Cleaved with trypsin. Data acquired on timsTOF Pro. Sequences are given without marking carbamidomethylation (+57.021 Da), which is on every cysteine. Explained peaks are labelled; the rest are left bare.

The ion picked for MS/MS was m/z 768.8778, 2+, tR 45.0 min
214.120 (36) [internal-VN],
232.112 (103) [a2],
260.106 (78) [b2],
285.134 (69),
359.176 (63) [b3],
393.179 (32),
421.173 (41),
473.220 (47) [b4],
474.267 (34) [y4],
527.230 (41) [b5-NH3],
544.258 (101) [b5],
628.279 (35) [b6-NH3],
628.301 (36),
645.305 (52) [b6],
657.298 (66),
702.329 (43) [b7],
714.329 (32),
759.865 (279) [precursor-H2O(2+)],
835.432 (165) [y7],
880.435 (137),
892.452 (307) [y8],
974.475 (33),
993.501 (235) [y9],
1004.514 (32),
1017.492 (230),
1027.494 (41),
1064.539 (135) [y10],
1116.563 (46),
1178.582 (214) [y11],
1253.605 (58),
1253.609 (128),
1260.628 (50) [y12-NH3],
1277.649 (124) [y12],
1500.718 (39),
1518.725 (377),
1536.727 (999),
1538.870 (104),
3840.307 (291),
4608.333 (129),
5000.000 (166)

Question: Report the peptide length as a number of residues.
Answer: A total of 14 residues.

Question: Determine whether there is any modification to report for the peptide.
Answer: No.

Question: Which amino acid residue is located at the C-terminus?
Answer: Arginine, R.

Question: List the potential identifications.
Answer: CVVNATGPYTDAIR 0.99

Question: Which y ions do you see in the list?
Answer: y4, y7, y8, y9, y10, y11 and y12.